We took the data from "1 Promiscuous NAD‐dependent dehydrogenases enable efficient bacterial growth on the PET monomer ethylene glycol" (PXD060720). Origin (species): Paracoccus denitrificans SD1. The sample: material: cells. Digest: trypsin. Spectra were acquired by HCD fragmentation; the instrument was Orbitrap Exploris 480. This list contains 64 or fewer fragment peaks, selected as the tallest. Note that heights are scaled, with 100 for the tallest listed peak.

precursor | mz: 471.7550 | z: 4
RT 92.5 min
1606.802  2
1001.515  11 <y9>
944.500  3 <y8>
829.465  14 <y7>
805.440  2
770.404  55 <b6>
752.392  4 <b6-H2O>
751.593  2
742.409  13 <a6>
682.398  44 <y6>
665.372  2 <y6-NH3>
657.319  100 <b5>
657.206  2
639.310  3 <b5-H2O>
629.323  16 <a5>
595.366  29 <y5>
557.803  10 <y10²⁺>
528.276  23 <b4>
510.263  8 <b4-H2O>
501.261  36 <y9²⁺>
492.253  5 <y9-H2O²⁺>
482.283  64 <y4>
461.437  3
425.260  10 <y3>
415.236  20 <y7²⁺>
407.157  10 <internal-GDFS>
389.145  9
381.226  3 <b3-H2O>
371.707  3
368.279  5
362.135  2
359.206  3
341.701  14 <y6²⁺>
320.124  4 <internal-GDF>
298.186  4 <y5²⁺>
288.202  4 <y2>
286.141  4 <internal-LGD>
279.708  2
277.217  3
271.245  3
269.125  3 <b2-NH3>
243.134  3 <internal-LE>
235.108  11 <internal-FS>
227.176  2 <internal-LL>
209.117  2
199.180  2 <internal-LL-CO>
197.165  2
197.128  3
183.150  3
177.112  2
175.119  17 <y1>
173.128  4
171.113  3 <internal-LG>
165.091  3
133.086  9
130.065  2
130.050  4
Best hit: ERLEELLGDFSIGHLR
ID confidence: almost certain
Formula: C83H134N24O26
Monoisotopic mass: 1882.9901 Da
Mass error: +0.4 ppm
Cleavages seen: 12 of 15
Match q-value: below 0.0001
Precursor neutral mass: 1882.991 Da